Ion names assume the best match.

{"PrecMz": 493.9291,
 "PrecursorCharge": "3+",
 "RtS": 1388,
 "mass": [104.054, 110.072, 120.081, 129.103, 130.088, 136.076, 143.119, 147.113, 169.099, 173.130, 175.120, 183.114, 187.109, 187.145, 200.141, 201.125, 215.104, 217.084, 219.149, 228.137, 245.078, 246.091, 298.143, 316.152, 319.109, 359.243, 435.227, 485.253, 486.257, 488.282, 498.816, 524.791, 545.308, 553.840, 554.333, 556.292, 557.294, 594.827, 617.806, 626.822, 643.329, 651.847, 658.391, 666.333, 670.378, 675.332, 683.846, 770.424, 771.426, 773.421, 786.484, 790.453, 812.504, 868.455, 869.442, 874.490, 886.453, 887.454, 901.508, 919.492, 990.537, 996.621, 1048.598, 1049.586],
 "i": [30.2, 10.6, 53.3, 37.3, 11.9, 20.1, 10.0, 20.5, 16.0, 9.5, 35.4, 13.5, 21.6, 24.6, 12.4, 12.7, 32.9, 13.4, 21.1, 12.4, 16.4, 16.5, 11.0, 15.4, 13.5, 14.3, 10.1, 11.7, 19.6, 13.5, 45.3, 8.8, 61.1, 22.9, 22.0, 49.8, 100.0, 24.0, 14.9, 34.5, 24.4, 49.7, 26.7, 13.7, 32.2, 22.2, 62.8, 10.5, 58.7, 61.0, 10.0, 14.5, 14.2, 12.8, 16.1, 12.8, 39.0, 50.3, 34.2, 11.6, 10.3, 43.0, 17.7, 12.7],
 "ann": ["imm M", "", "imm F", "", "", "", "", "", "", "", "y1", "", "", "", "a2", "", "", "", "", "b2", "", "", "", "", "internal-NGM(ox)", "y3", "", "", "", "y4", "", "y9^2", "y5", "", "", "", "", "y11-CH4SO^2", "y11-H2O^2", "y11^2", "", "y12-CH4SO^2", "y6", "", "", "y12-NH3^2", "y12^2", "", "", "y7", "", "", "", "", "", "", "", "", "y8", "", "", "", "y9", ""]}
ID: INGM(ox)FKDIGEALR
Certainty: secure, 99%
Modified residues: oxidation on M4
Elemental formula: C64H106N18O20S
Share of listed intensity explained: 38%
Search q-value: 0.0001
From protein: Dihydropteroate synthase, DHPS (DEACI_1300, A0A8S0XC08)
Protein positions: 8-20
Protein's organism: Acididesulfobacillus acetoxydans
Residues the ladder does not order: G3-M4, A11-L12
Apparently also in the isolation window: VDTIAFYR, 2+, precursor 492.76. Ions: 215.10 (b2); 316.15 (b3); 485.25 (y3); 556.29 (y4); 770.42 (y6)

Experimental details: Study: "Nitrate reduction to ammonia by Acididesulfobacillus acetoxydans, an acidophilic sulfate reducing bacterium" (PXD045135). Sample organism: Acididesulfobacillus acetoxydans. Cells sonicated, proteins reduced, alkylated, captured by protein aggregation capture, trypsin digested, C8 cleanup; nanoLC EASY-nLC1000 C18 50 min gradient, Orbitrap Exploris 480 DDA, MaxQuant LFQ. Experimental condition: strain: DSM 29876; material: cells; medium: anoxic basal medium with glycerol and yeast extract; time: mid-exponential phase; treatment: nitrate as electron acceptor (20 mM nitrate). Peptides were produced with trypsin as the protease. Fragmentation by HCD; spectra measured on Orbitrap Exploris 480.